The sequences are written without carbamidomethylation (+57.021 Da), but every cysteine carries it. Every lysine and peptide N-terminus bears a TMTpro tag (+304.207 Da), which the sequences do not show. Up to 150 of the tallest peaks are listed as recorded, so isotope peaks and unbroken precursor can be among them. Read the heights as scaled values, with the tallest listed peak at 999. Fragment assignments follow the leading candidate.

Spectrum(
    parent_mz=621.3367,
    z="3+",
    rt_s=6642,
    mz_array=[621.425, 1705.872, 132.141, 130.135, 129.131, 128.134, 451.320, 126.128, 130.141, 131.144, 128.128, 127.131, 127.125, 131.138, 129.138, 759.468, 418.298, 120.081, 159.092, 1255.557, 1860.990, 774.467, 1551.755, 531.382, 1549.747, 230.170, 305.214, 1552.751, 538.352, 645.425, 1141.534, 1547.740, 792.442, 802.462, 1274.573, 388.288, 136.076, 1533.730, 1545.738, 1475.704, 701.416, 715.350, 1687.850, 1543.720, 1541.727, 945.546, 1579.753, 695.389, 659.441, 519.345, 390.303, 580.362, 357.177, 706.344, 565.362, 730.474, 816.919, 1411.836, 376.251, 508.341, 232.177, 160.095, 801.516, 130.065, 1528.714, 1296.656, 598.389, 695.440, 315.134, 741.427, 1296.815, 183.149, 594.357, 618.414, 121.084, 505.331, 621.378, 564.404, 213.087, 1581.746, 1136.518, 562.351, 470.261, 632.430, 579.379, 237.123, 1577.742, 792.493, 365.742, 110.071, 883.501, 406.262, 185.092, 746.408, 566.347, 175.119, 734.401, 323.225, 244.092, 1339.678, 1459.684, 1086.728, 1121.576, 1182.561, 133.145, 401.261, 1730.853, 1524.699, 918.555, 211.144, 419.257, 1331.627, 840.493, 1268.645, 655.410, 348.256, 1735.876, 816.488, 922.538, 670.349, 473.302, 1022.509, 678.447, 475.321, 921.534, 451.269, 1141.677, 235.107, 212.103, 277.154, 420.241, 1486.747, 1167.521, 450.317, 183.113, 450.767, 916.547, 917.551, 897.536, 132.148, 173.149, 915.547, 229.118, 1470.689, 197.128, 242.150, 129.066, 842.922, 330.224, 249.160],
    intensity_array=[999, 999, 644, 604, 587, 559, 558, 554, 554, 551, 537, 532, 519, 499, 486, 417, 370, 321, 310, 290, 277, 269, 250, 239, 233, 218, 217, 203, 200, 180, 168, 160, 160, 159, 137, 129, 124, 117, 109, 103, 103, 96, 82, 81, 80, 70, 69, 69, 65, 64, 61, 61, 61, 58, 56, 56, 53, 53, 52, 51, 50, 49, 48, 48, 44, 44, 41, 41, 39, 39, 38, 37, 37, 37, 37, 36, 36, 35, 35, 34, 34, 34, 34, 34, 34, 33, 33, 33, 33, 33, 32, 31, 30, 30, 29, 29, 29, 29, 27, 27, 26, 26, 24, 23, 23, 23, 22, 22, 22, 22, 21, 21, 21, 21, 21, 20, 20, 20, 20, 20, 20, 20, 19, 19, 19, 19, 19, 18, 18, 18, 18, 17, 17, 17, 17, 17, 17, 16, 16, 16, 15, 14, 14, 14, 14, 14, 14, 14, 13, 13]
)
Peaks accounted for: reporter ion at 132.141; reporter ion at 130.135; reporter ion at 129.131; reporter ion at 128.134; y1 at 451.320; reporter ion at 126.128; reporter ion at 130.141; reporter ion at 131.144; reporter ion at 128.128; reporter ion at 127.131; reporter ion at 127.125; reporter ion at 131.138; reporter ion at 129.138; b1 at 418.298; prec at 1860.990; b5 at 774.467; b2 at 531.382; whole tag at 305.214; y3 at 695.389; b4 at 659.441; a1 at 390.303; y2 at 580.362; y2-H2O at 562.351; reporter ion at 133.145; reporter ion at 132.148
Top candidate: ILAGDSSSMDEK picked at isotope +1, probability 80%
Observed mass: 1860.988 Da (M+1 peak)

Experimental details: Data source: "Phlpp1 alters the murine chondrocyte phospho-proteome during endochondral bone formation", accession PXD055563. The sample was taken from Mus musculus. The sample: material: chondrocytes; extract: total protein (unenriched); fraction: 05. The sample was digested using trypsin. The experiment used Orbitrap Fusion Lumos as its mass spectrometer.